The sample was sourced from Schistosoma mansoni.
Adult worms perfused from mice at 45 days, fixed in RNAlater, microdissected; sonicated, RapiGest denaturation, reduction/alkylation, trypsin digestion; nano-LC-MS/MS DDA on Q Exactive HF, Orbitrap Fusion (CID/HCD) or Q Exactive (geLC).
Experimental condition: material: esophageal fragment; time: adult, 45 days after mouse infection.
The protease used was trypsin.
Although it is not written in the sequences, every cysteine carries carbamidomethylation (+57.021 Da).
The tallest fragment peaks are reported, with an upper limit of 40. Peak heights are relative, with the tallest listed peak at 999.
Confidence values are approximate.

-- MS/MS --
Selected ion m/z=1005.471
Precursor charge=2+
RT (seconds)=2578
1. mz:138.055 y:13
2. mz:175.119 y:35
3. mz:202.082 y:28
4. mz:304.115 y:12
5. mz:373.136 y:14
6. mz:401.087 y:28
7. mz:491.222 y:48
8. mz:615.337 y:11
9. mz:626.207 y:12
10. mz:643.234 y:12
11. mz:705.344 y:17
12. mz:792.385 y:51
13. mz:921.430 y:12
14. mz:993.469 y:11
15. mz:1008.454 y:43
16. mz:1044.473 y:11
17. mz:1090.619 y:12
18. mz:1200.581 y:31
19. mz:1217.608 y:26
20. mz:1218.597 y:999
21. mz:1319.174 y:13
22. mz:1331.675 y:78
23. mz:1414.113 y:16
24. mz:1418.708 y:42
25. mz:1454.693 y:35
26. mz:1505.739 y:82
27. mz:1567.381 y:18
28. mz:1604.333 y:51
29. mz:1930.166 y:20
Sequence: NSSSESSIPLSESTIGGSN(deam)R
Match probability: 90%
Could also be: n/a
Formula: C79H132N24O37
Calculated monoisotopic mass: 2008.9185 Da
Matched intensity: 83%
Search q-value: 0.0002
Protein: Putative heat shock protein (G4V8X9)
Position in protein: 45-64
Order not fixed by the main ion series: N1-S2, S3-E5, P9-L10, T14-I15, G16-N19
Matched peaks: y1 = 175.119 | b2 = 202.082 | internal SSE = 304.115 | y5 = 491.222 | y7 = 705.344 | y8 = 792.385 | y9 = 921.430 | y10 = 1008.454 | y12-H2O = 1200.581 | y12 = 1218.597 | y13 = 1331.675 | y14 = 1418.708 | y15 = 1505.739